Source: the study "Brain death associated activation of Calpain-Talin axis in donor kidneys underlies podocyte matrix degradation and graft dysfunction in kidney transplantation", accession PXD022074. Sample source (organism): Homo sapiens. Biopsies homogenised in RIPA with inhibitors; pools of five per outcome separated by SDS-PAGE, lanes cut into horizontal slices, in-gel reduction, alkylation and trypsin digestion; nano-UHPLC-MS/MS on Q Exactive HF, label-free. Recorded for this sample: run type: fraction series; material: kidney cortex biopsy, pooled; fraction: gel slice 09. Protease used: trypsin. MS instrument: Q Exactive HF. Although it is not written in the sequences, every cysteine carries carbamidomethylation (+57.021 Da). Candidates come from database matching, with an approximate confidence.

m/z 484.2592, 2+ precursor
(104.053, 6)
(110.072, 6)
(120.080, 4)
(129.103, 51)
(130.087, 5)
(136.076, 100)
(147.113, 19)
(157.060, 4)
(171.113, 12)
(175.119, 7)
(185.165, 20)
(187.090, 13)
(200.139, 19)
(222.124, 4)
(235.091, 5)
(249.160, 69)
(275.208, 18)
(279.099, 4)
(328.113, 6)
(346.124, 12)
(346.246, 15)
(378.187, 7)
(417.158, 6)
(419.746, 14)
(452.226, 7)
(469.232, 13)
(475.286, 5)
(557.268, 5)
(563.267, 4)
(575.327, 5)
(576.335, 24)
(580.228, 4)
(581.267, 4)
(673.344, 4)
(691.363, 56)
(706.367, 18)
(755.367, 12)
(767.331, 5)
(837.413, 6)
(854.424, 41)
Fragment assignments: y1 at 147.113, y2 at 275.208, y3 at 346.246, y4 at 475.286, y5 at 576.335, y6 at 691.363, y7 at 854.424, y1-H2O at 129.103, y1-NH3 at 130.087, y6-H2O at 673.344, a2 at 249.160, internal AK at 200.139, internal YD at 279.099, internal DTE-H2O at 328.113, internal DTE at 346.124, internal DTEA at 417.158, immonium Y at 136.076
Suggested sequence: LYDTEAKK [almost certain, 99%]
Modified residues: none
Molecular formula: C43H70N10O15
Precursor mass error: +1.7 ppm
Intensity explained: 71%
Backbone bonds with an ion: 7 of 7
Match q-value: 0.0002
Species: Homo sapiens
Measured neutral mass: 966.504 Da
Stretches of unproven order: none